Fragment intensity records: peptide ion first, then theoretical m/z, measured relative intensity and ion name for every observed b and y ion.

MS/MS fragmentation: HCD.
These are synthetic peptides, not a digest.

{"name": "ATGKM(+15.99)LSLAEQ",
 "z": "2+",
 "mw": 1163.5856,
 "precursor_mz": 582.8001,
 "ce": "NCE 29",
 "mz": [147.076, 173.092, 276.119, 347.156, 409.726, 445.244, 509.766, 547.282, 618.328, 705.360, 818.444, 889.481, 992.508, 1018.524],
 "intensity": [100, 16, 25, 14, 5, 11, 9, 12, 18, 16, 32, 35, 11, 33],
 "assignment": ["y1", "b2", "y2", "y3", "b8^2", "b9^2", "b10^2", "y10^2", "b6", "b7", "b8", "b9", "y9", "b10"]}

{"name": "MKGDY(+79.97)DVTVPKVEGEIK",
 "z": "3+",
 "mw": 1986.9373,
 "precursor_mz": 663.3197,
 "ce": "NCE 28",
 "mz": [147.113, 260.143, 260.197, 401.737, 432.191, 445.162, 446.261, 450.263, 495.686, 499.798, 550.322, 575.304, 599.856, 674.372, 778.884, 790.248, 802.467, 836.398, 864.908, 889.316, 899.520, 928.956, 990.364, 998.588, 1089.432, 1099.636],
 "intensity": [16, 22, 30, 2, 4, 1, 7, 66, 9, 7, 2, 5, 10, 19, 5, 11, 7, 2, 67, 14, 100, 6, 23, 5, 31, 11],
 "assignment": ["y1", "b2", "y2", "y7^2", "b4", "b7^2", "y4", "y8^2", "b8^2", "y9^2", "y10^2", "y5", "y11^2", "y6", "y13^2", "b6", "y7", "y14^2", "y15^2", "b7", "y8", "y16^2", "b8", "y9", "b9", "y10"]}

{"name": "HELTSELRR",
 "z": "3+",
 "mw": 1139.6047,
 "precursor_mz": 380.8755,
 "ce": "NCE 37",
 "mz": [166.114, 175.119, 222.656, 267.109, 287.177, 330.693, 380.193, 381.217, 437.759, 444.304, 502.280, 573.347, 660.379, 761.426],
 "intensity": [2, 100, 52, 47, 3, 10, 9, 26, 32, 6, 25, 2, 10, 8],
 "assignment": ["y2^2", "y1", "y3^2", "b2", "y4^2", "y5^2", "b3", "y6^2", "y7^2", "y3", "y8^2", "y4", "y5", "y6"]}

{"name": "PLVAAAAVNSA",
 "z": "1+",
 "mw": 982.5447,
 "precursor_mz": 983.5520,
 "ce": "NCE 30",
 "mz": [211.144, 310.213, 381.250, 452.287, 523.324, 594.361, 693.429, 807.472],
 "intensity": [45, 73, 63, 68, 96, 100, 23, 10],
 "assignment": ["b2", "b3", "b4", "b5", "b6", "b7", "b8", "b9"]}

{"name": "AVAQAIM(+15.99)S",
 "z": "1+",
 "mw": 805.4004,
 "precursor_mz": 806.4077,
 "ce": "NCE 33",
 "mz": [171.113, 242.150, 253.085, 366.169, 370.208, 437.206, 441.246, 554.330, 565.265, 636.302],
 "intensity": [38, 33, 75, 33, 54, 7, 100, 21, 4, 5],
 "assignment": ["b2", "b3", "y2", "y3", "b4", "y4", "b5", "b6", "y5", "y6"]}

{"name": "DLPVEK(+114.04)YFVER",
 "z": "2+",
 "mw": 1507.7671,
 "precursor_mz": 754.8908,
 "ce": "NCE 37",
 "mz": [175.119, 229.118, 304.162, 326.171, 403.230, 425.239, 478.253, 542.775, 550.298, 554.282, 592.309, 640.835, 713.362, 955.500, 1084.542, 1106.552, 1183.611, 1280.663],
 "intensity": [21, 11, 14, 22, 14, 1, 3, 3, 28, 1, 3, 40, 54, 44, 100, 2, 41, 48],
 "assignment": ["y1", "b2", "y2", "b3", "y3", "b4", "y6^2", "y7^2", "y4", "b5", "y8^2", "y9^2", "y5", "y6", "y7", "b8", "y8", "y9"]}

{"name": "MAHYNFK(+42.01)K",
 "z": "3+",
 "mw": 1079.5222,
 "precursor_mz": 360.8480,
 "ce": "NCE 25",
 "mz": [147.113, 232.647, 317.218, 340.144, 371.200, 439.730, 464.287, 475.248, 503.207, 578.330, 617.250, 741.393],
 "intensity": [18, 6, 30, 14, 2, 50, 28, 100, 3, 21, 3, 54],
 "assignment": ["y1", "y3^2", "y2", "b3", "y5^2", "y6^2", "y3", "y7^2", "b4", "y4", "b5", "y5"]}

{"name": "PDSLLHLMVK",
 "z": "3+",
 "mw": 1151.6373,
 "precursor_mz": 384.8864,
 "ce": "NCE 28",
 "mz": [147.113, 213.087, 246.181, 300.119, 314.186, 332.177, 370.728, 377.222, 388.719, 413.203, 427.270, 470.786, 490.306, 526.287, 528.299, 627.365, 663.346, 740.449, 776.430, 853.533],
 "intensity": [100, 22, 39, 34, 37, 82, 21, 44, 62, 30, 10, 24, 66, 25, 28, 65, 45, 53, 10, 6],
 "assignment": ["y1", "b2", "y2", "b3", "y5^2", "b6^2", "y6^2", "y3", "b7^2", "b4", "y7^2", "y8^2", "y4", "b5", "y9^2", "y5", "b6", "y6", "b7", "y7"]}

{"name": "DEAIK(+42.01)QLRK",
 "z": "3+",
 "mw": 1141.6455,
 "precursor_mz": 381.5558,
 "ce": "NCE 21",
 "mz": [147.113, 245.077, 272.682, 316.114, 357.735, 414.277, 416.298, 449.795, 514.317, 544.357, 714.462],
 "intensity": [2, 14, 1, 2, 19, 27, 1, 100, 6, 5, 6],
 "assignment": ["y1", "b2", "y4^2", "b3", "y5^2", "y6^2", "y3", "y7^2", "y8^2", "y4", "y5"]}

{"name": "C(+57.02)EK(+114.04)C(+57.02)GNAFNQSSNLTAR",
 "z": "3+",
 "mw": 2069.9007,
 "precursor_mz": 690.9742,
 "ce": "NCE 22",
 "mz": [175.119, 246.156, 290.081, 347.204, 438.730, 460.288, 467.679, 495.752, 532.218, 541.213, 569.286, 574.331, 598.235, 604.805, 661.363, 662.264, 690.337, 692.249, 705.780, 748.395, 770.352, 862.859, 863.313, 876.453, 891.421, 934.351, 990.496, 1081.419, 1137.565, 1195.462],
 "intensity": [3, 3, 6, 10, 4, 4, 9, 12, 9, 10, 9, 7, 10, 2, 26, 17, 100, 4, 7, 57, 5, 5, 7, 25, 11, 10, 34, 13, 5, 4],
 "assignment": ["y1", "y2", "b2", "y3", "y8^2", "y4", "b7^2", "y9^2", "b3", "b8^2", "y10^2", "y5", "b9^2", "y11^2", "y6", "b10^2", "y13^2", "b4", "b11^2", "y7", "y14^2", "b14^2", "b6", "y8", "y15^2", "b7", "y9", "b8", "y10", "b9"]}